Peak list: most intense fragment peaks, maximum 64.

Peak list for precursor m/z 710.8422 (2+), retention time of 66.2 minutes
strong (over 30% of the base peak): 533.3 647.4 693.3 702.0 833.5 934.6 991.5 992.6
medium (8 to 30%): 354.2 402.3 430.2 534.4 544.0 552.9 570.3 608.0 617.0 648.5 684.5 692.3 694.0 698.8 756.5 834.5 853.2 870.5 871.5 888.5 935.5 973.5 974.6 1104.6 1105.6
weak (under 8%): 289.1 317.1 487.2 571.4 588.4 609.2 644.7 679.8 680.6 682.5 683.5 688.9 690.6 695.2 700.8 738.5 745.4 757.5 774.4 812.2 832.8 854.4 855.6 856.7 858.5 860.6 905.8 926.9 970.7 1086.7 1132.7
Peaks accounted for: b4 317.1, a5 402.3, b5 430.2, b6 487.2, y5 533.3, y5 isotope 534.4, y10-H2O++ 544.0, y10++ 552.9, b7-H2O 570.3, b7-H2O isotope 571.4, b7 588.4, y12-H2O++ 608.0, y12++ 617.0, y6 647.4, y6 isotope 648.5, y13++ 682.5, p-H2O++ 702.0, b8-H2O 756.5, b8 774.4, y7 833.5, y7 isotope 834.5, b9-H2O 870.5, b9-H2O isotope 871.5, b9 888.5, y8 934.6, y8 isotope 935.5, y9-H2O 973.5, y9-H2O isotope 974.6, y9 991.5, y9 isotope 992.6, y10-H2O 1086.7, y10 1104.6, y10 isotope 1105.6, b11 1132.7
Assignment: GMGALGTWNPFGGR (99%)
Elemental formula: C63H93N19O17S | Calculated monoisotopic mass: 1419.6718 Da | Bond coverage: 9 of 13 | Measured neutral mass: 1419.670 Da

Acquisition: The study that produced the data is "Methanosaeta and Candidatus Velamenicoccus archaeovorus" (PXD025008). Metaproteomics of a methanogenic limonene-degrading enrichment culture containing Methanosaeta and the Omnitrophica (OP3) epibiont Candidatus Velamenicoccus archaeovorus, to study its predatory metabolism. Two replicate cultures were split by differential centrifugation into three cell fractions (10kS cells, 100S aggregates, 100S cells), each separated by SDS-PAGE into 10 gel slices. Experimental condition: run type: fraction series; organism: Methanosaeta and Candidatus Velamenicoccus archaeovorus (enrichment culture); material: cells; medium: methanogenic medium with limonene as carbon source; fraction: gel slice 10. The peptides come from proteins digested with trypsin. The instrument was LTQ Orbitrap Velos, and the fragmentation method was CID. Fragment m/z values are accurate only to about 0.5.